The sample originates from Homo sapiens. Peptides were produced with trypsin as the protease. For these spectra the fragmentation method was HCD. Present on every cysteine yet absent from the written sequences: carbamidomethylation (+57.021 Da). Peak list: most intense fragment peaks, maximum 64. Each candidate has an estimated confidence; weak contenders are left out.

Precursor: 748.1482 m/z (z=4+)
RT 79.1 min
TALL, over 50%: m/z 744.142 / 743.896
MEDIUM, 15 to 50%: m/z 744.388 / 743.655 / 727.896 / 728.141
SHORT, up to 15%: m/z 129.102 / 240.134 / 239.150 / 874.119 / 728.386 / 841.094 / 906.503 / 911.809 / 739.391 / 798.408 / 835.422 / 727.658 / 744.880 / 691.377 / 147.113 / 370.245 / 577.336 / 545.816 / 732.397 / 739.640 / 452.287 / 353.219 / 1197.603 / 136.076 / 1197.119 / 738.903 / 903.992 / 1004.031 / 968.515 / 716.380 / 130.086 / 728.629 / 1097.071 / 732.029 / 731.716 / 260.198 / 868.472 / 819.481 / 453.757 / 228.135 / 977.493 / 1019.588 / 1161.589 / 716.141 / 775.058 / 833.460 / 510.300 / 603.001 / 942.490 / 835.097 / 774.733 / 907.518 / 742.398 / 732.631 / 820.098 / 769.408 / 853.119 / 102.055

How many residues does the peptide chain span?
The peptide is 28 residues long.

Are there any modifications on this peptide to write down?
Yes, it has oxidation on M15.

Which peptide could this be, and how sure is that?
  QKIVQAEGEAEAAKM(+15.99)LGEALSKNPGYIK | high

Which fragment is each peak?
147.11: y1
260.20: y2
577.34: y5
691.38: y6
819.48: y7
906.50: y8
453.76: y8²⁺
1019.59: y9
510.30: y9²⁺
545.82: y10²⁺
868.47: y16²⁺
903.99: y17²⁺
603.00: y17³⁺
968.52: y18²⁺
1004.03: y19²⁺
1097.07: y21²⁺
731.72: y21³⁺
1161.59: y22²⁺
774.73: y22³⁺
1197.12: y23²⁺
798.41: y23³⁺
841.09: y24³⁺
874.12: y25³⁺
911.81: y26³⁺
370.25: b3
129.10: y1-H2O
130.09: y1-NH3
239.15: b2-H2O
240.13: b2-NH3
353.22: b3-NH3
452.29: b4-NH3
977.49: b19-NH3²⁺
743.66: prec-H2O⁴⁺
743.90: prec-NH3⁴⁺
228.14: internal-VQ
102.06: Imm-E
136.08: Imm-Y
744.14: prec-NH3⁴⁺ 13C
744.39: prec-NH3⁴⁺ 13C2